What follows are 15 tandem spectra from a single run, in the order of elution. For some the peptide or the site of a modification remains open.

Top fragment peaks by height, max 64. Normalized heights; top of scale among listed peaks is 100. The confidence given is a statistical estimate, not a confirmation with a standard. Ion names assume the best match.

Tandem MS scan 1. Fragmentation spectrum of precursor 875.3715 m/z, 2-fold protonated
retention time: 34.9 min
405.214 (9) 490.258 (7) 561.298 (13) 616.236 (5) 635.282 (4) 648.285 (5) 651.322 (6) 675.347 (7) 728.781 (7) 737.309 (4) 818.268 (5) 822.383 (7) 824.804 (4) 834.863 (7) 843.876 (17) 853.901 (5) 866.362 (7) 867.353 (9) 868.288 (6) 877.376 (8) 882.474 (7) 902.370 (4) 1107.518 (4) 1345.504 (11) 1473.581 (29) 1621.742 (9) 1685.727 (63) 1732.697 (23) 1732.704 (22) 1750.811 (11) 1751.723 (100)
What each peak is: 490.26 y4 | 561.30 y5 +A | 675.35 y6 +N | 822.38 y7 +M(ox) | 616.24 y10^2+ +M(diox)DM | 1345.50 y11 +N | 1473.58 y12 +Q | 405.21 b3 +LYQ | 728.78 y12-NH3^2+ | 866.36 parent-H2O^2+
Candidate peptides:
- LYQNM(diox)DMM(ox)NADISR (prob. 0.45)
- LYQNMDM(diox)M(ox)NADISR (prob. 0.30)
- LYQNM(diox)DM(ox)MNADISR (prob. 0.15)

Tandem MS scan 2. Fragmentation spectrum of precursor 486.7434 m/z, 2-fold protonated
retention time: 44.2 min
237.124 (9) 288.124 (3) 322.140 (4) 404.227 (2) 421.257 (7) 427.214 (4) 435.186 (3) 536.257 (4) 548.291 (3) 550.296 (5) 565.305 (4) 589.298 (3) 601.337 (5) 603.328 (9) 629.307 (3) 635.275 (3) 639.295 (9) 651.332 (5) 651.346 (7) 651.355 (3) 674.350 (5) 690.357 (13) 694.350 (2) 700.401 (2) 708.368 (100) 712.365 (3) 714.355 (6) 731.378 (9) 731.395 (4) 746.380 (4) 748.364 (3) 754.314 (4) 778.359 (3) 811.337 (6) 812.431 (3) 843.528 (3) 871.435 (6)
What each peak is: 421.26 y3 +FVR | 550.30 y4 +E | 651.35 y5 +T | 708.37 y6 +G | 871.44 y7 +Y | 322.14 b3 +TYG | 404.23 y3-NH3 | 690.36 y6-H2O | 427.21 y7-H2O^2+ | 237.12 a2 | 435.19 GTEF internal
Candidate peptides:
- TYGTEFVR (prob. 0.99)
Mods: none
Molecular formula: C44H65N11O14
Calculated mass: 971.4712 Da
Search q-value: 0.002
Termini: one end was not made by the enzyme

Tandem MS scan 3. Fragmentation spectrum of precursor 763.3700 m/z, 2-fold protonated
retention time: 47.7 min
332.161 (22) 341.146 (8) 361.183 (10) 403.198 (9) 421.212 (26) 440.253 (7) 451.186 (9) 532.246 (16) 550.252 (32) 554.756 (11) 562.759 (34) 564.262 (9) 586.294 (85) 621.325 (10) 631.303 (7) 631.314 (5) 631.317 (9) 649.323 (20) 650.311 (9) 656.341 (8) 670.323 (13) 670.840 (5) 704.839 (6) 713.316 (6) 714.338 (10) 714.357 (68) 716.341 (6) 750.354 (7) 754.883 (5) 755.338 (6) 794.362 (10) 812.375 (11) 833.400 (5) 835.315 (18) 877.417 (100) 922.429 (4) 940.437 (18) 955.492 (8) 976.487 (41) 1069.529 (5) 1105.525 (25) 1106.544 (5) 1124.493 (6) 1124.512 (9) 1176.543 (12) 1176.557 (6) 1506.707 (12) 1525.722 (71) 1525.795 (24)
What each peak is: 361.18 y3 +ADR | 586.29 y5 +PQ | 714.36 y6 +Q | 877.42 y7 +Y | 976.49 y8 +V | 1105.53 y9 +E | 1176.56 y10 +A | 670.32 y11^2+ +Y | 421.21 b4 | 550.25 b5 +E | 649.32 b6 +V | 812.38 b7 +Y | 940.44 b8 +Q | 704.84 y12-H2O^2+ | 332.16 b3-H2O | 403.20 b4-H2O | 532.25 b5-H2O | 631.31 b6-H2O | 794.36 b7-H2O | 922.43 b8-H2O | 621.33 a6 | 1525.72 parent | 451.19 SYAE internal
Candidate peptides:
- VSYAEVYQPQADR (prob. 0.99)
Mods: none
Molecular formula: C67H100N18O23
Calculated mass: 1524.7209 Da
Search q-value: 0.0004
Termini: one end was not made by the enzyme

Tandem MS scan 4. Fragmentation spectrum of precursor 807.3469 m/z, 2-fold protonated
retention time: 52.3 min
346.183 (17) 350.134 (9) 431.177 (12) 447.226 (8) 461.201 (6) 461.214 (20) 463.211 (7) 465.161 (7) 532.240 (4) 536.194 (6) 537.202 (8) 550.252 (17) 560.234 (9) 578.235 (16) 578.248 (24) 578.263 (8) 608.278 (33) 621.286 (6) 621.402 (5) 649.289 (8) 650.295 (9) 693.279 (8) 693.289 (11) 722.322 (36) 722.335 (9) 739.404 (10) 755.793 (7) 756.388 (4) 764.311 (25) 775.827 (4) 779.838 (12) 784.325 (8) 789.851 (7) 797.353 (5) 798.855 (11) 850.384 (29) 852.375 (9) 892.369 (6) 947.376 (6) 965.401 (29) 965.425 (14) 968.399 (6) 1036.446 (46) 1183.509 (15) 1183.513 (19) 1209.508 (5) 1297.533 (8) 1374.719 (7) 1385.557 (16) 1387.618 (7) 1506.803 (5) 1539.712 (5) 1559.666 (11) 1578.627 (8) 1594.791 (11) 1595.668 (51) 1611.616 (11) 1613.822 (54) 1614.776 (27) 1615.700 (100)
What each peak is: 346.18 y3 +GNR | 461.21 y4 +N(deam) | 608.28 y5 +F | 722.32 y6 +N | 850.38 y7 +Q | 965.40 y8 +D | 1036.45 y9 +A | 1183.51 y10 +F | 693.29 y12^2+ +SD | 431.18 b4 | 578.25 b5 +F | 649.29 b6 +A | 764.31 b7 +D | 892.37 b8 +Q | 560.23 b5-H2O | 550.25 a5 | 621.29 a6 | 350.13 SDF internal | 465.16 DSDF internal
Candidate peptides:
- LDSDFADQNFN(deam)GNR (prob. 0.98)
Mods: deamidation on N11
Molecular formula: C67H96N20O27
Calculated mass: 1612.6754 Da
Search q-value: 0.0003

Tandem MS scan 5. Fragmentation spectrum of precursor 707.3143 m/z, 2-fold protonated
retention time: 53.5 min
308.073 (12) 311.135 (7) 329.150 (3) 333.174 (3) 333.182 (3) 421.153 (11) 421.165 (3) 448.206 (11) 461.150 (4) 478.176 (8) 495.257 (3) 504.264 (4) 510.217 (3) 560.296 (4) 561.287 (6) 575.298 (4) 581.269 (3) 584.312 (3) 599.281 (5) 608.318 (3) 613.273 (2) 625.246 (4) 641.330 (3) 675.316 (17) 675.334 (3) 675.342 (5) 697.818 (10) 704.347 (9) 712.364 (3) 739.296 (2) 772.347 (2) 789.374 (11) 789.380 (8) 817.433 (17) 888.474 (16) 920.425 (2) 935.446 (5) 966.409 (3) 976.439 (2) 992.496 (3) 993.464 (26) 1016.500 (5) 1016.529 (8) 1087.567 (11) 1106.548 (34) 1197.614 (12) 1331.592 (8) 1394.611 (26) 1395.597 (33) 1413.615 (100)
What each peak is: 333.17 y3 +DAK | 448.21 y4 +N(deam) | 561.29 y5 +I | 675.33 y6 +N | 789.37 y7 +N | 993.46 y9 +GF | 1106.55 y10 +L | 308.07 b2 +C(cam)M(ox) | 421.15 b3 +L | 478.18 b4 +G | 625.25 b5 +F | 739.30 b6 +N | 966.41 b8 +NI | 772.35 y7-NH3 | 976.44 y9-NH3 | 1413.62 parent
Candidate peptides:
- C(cam)M(ox)LGFNNIN(deam)DAK (prob. 0.98)
Mods: carbamidomethylation on C1, oxidation on M2 and deamidation on N9
Molecular formula: C58H92N16O21S2
Calculated mass: 1412.6064 Da
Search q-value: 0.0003

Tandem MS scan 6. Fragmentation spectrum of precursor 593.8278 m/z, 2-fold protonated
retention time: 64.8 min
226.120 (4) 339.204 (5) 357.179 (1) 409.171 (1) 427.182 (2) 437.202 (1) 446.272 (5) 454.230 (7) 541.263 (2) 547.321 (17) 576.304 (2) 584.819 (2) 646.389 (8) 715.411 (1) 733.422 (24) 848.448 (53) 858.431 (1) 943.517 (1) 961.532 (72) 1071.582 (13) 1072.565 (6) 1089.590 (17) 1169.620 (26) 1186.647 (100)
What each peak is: 446.27 y4 | 547.32 y5 +T | 646.39 y6 +V | 733.42 y7 +S | 848.45 y8 +D | 961.53 y9 +I | 1089.59 y10 +Q | 226.12 b2 +PQ | 339.20 b3 +I | 454.23 b4 +D | 541.26 b5 +S | 715.41 y7-H2O | 943.52 y9-H2O | 1071.58 y10-H2O | 1072.57 y10-NH3 | 437.20 b4-NH3 | 584.82 parent-H2O^2+ | 1186.65 parent | 357.18 QID internal
Candidate peptides:
- PQIDSVTSAIR (prob. 0.99)
Mods: none
Molecular formula: C50H87N15O18
Calculated mass: 1185.6354 Da
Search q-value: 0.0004
Termini: one end was not made by the enzyme

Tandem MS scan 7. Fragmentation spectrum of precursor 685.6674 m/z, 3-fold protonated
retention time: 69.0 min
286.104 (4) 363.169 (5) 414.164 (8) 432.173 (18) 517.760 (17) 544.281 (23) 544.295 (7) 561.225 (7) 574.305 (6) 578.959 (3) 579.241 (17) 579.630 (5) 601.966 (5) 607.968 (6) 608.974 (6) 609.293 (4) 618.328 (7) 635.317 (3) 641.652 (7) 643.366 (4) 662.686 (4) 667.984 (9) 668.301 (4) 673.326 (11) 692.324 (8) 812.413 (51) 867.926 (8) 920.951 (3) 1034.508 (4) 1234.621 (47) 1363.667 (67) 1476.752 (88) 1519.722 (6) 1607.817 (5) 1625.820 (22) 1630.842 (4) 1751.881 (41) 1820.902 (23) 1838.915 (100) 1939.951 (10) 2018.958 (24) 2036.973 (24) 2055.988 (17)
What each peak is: 544.28 y5 | 1034.51 y9 | 517.76 y9^2+ | 574.31 y10^2+ +L | 1234.62 y11 +S | 1363.67 y12 +E | 1476.75 y13 +L | 812.41 y14^2+ +F | 1751.88 y15 +Q | 1838.92 y16 +S | 1939.95 y17 +T | 432.17 b4 | 579.24 b5 +F | 692.32 b6 +L | 673.33 y12-H2O^2+ | 867.93 y15-NH3^2+ | 1820.90 y16-H2O | 286.10 b3-H2O | 414.16 b4-H2O | 561.23 b5-H2O | 363.17 SQF internal
Candidate peptides:
- DTSQFLESLSMSK(cam)PNTGR (prob. 0.40)
- DTSQFLESLSM(cam)SKPNTGR (prob. 0.35)

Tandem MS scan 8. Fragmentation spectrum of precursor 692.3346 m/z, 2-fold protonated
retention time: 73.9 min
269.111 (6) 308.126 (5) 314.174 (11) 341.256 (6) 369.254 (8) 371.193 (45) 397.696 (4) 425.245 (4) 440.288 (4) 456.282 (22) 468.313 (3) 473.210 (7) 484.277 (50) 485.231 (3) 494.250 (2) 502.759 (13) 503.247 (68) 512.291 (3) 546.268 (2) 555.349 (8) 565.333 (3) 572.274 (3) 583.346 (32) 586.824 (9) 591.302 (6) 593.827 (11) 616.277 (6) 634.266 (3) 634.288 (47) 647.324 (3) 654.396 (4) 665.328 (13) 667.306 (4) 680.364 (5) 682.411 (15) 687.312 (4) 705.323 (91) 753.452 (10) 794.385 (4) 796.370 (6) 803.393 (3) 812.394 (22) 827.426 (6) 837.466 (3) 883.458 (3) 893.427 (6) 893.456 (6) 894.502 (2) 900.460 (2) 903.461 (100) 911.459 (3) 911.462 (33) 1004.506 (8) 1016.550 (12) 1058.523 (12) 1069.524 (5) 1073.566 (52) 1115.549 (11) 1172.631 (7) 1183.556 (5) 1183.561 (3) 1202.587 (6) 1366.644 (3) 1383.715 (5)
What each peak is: 269.11 y2 +SY | 473.21 y4 +FG | 572.27 y5 +V | 665.33 b6 | 812.39 b7 +F | 911.46 b8 +V | 1058.52 b9 +F | 1115.55 b10 +G | 1202.59 b11 +S | 308.13 y3-H2O | 546.27 b5-H2O | 647.32 b6-H2O | 794.39 b7-H2O | 397.70 b7-H2O^2+ | 893.46 b8-H2O
Candidate peptides:
- KGNTYTFVFGSY (prob. 0.99)
Mods: none
Molecular formula: C66H90N14O19
Calculated mass: 1382.6507 Da
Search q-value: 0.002
Termini: one end was not made by the enzyme

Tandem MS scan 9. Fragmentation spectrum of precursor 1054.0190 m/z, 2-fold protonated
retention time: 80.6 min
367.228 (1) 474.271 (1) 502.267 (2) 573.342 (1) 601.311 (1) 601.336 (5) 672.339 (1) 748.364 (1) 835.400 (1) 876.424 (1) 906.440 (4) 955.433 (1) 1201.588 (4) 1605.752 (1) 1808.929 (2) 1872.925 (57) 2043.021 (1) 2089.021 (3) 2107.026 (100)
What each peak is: 876.42 y7 | 502.27 b5 | 601.34 b6 +V | 474.27 a5 | 573.34 a6
Candidate peptides:
- AYPGLVMSAPIELMEEAQR isolated at M+2 (prob. 0.55)

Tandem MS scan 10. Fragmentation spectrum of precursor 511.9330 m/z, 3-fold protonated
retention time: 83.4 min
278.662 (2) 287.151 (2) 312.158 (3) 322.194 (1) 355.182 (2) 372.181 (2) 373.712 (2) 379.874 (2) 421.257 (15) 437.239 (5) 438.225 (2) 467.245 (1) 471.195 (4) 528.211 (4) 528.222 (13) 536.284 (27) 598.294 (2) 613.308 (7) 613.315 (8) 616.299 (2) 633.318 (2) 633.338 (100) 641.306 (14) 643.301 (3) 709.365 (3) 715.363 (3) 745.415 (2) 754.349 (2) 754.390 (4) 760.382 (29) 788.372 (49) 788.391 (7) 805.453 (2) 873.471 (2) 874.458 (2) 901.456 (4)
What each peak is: 322.19 y2 +FR | 421.26 y3 +V | 536.28 y4 +D | 633.34 y5 +P | 373.71 y6^2+ +I | 471.20 b3 +(cam)-FEH | 528.22 b4 +G | 641.31 b5 +L | 788.37 b6 +F | 901.46 b7 +I | 613.31 a5 | 760.38 a6 | 312.16 PDV internal
Candidate peptides:
- (cam)-FEHGLFIPDVFR (prob. 0.35)
- FEH(cam)GLFIPDVFR (prob. 0.30)

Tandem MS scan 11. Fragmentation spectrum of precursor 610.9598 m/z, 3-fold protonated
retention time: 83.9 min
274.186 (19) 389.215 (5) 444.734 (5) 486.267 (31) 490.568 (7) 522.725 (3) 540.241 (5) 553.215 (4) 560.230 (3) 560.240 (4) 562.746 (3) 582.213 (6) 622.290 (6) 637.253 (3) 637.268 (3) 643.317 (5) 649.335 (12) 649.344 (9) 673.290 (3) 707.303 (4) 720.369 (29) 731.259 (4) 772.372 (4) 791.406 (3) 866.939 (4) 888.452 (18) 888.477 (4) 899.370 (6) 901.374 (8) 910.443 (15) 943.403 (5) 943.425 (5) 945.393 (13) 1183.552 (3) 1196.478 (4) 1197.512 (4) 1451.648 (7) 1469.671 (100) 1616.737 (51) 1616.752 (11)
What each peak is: 274.19 y2 +VR | 389.22 y3 +D | 486.27 y4 +P | 649.34 y5 +Y | 720.37 y6 +A | 791.41 y7 +A | 888.45 y8 +P | 444.73 y8^2+ | 622.29 y11^2+ +FAD(na) | 1469.67 y13 +PE | 1616.74 y14 +F | 943.43 b8 | 540.24 y10-NH3^2+ | 1451.65 y13-H2O
Candidate peptides:
- TLFPEFADPAAYPDVR with a sodium ion in place of a proton (+21.982 Da) (unlocalised) (prob. 0.90)

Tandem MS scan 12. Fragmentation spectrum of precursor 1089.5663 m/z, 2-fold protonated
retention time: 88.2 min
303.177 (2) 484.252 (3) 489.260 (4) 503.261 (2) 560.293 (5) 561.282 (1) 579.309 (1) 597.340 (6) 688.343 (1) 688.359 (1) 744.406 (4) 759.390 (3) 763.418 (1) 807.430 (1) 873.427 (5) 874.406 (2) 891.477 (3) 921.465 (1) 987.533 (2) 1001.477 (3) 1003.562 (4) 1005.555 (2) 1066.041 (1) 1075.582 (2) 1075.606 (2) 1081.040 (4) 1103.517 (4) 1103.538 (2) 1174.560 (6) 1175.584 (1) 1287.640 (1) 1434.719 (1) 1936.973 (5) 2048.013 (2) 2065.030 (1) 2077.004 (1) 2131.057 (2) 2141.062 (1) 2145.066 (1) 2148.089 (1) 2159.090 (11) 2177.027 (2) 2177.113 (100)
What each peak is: 303.18 y2 +QR | 489.26 y3 +W | 560.29 y4 +A | 688.36 y5 +Q | 759.39 y6 +A | 874.41 y7 +N(deam) | 1103.52 y9 +TQ | 1174.56 y10 +A | 1287.64 y11 +I | 1434.72 y12 +F | 1936.97 y16 | 2065.03 y17 +Q | 484.25 b4 | 597.34 b5 +L | 744.41 b6 +F | 891.48 b7 +F | 1075.58 b9 +IA | 2048.01 y17-NH3 | 987.53 b8-NH3 | 1081.04 parent-NH3^2+ | 503.26 NQLF internal
Candidate peptides:
- IQNQLFFIATQN(deam)AQAWQR (prob. 0.50)
- IQNQLFFIATQ(deam)NAQAWQR (prob. 0.40)

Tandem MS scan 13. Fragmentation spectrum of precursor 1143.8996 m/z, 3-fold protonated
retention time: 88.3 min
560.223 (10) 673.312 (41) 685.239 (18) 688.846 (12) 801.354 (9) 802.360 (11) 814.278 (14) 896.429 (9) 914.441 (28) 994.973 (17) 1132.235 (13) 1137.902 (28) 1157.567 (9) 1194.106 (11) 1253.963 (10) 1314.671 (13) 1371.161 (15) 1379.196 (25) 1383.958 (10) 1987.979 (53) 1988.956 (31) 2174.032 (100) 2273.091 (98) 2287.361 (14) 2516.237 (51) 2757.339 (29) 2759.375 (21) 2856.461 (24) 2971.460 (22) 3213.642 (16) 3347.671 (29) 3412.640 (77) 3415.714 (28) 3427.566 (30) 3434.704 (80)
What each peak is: 1988.96 y18 | 994.97 y18^2+ | 1194.11 y21^2+ +IVW | 2516.24 y22 +E | 2757.34 y24 +QL | 1379.20 y24^2+ | 2856.46 y25 +V | 2971.46 y26 +D | 3213.64 y28 +EI | 673.31 b6 | 801.35 b7 +Q | 914.44 b8 +L | 896.43 b8-H2O | 1137.90 parent-H2O^3+
Candidate peptides:
- SEEIDVQLEIVWNPVDSTSSQQQAELNN(deam)KK (prob. 0.20)
- SEEIDVQLEIVWNPVDSTSSQQQAELN(deam)NKK (prob. 0.20)
- SEEIDVQLEIVWN(deam)PVDSTSSQQQAELNNKK (prob. 0.15)
- SEEIDVQ(deam)LEIVWNPVDSTSSQQQAELNNKK (prob. 0.15)

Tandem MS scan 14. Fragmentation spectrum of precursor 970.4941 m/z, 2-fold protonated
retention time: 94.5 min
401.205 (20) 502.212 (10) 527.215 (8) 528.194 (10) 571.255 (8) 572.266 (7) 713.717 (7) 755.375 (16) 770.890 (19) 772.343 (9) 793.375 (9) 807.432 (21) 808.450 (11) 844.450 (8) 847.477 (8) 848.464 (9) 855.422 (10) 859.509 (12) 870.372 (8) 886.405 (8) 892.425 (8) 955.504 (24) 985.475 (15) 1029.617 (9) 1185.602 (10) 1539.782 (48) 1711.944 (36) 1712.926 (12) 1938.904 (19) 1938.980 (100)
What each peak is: 955.50 y9 | 1185.60 y11 +MV | 1539.78 y14 +PWA | 401.21 b4 | 755.38 b7 +PWA | 886.41 b8 +M | 985.48 b9 +V
Candidate peptides:
- VSDVPWAMVFPN(deam)GGPLPR (prob. 0.50)

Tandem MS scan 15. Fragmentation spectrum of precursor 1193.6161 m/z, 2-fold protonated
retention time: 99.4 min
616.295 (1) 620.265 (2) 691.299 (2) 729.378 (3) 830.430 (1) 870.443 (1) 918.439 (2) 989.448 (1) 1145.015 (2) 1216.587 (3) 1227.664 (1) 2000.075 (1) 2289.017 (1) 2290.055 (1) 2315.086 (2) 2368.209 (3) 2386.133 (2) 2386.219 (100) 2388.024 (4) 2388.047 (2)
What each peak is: 620.27 y5 | 691.30 y6 +A | 918.44 y9 +GGL | 989.45 y10 +A | 1216.59 y13 +GGL | 2000.08 y22 | 616.30 b7 | 729.38 b8 +I | 830.43 b9 +T | 1227.66 b14 | 2386.22 parent
Candidate peptides:
- N(deam)SAITGAITGGLLGGLAGGLASDENR (prob. 0.75)

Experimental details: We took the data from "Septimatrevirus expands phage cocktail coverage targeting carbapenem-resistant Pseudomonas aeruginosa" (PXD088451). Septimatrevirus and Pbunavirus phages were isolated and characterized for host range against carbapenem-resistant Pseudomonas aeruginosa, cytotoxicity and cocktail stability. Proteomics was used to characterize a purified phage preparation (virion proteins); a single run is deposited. Digestion: trypsin. Measured on timsTOF HT.